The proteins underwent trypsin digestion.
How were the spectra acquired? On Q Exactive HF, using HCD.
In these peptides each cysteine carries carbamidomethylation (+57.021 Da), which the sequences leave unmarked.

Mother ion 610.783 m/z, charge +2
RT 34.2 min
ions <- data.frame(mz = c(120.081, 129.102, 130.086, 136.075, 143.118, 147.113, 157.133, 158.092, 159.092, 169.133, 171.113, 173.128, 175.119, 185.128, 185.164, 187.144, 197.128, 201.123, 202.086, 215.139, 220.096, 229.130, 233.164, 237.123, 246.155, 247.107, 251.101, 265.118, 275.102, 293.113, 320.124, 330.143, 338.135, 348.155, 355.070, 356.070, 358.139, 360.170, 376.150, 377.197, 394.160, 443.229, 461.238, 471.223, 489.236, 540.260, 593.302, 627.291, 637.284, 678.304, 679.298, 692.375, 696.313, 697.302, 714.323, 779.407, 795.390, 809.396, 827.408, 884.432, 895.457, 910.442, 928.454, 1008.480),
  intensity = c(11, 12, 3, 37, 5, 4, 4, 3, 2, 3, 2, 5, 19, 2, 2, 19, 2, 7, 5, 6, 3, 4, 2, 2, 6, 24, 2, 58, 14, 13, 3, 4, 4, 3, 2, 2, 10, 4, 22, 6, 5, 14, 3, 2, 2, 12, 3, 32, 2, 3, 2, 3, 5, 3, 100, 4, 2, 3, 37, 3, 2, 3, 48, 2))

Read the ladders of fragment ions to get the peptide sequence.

The precursor at m/z 610.783 with charge 2+ has a neutral mass of 1219.551 Da.

y series read C-terminus first; origin at water plus a proton (19.018):
y1 175.119: +156.101 = R
y2 246.155: +71.036 = A
y3 377.197: +131.042 = M
y4 540.260: +163.063 = Y
y5 627.291: +87.031 = S
y6 714.323: +87.032 = S
y7 827.408: +113.085 = L/I
y8 928.454: +101.046 = T
The last y ion falls 292.10 short of MH+, which corresponds to a gap, perhaps E + Y

b ladder as read from the N-terminus, with a proton (1.007) as the base:
b2 293.113: +292.106 = a gap, perhaps E + Y
b3 394.160: +101.047 = T

Reading, N- to C-terminus: (292.106 Da)TLSSYMAR (unresolved stretches are given as masses). I and L are not distinguished.

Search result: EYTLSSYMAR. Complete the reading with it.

292.106: EY, 292.106 by calculation
Calculated mass 1219.554 Da; observed 1219.551 Da.

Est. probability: 99%
Peak annotations:
ion	m/z
imm(Y)	136.08
y1-17	158.09
int(LS-28)	173.13
y1	175.12
int(TL-28)	187.14
int(TL-18)	197.13
int(LS)	201.12
int(TL)	215.14
y2-17	229.13
y2	246.16
int(SY)	251.10
a2	265.12
b2-18	275.10
b2	293.11
int(SSY-18)	320.12
int(SSY)	338.14
y3-17	360.17
b3-18	376.15
y3	377.20
b3	394.16
b4-18	489.24
y4	540.26
y5	627.29
y6-18	696.31
y6-17	697.30
y6	714.32
y7-18	809.40
y7	827.41
y8-18	910.44
y8	928.45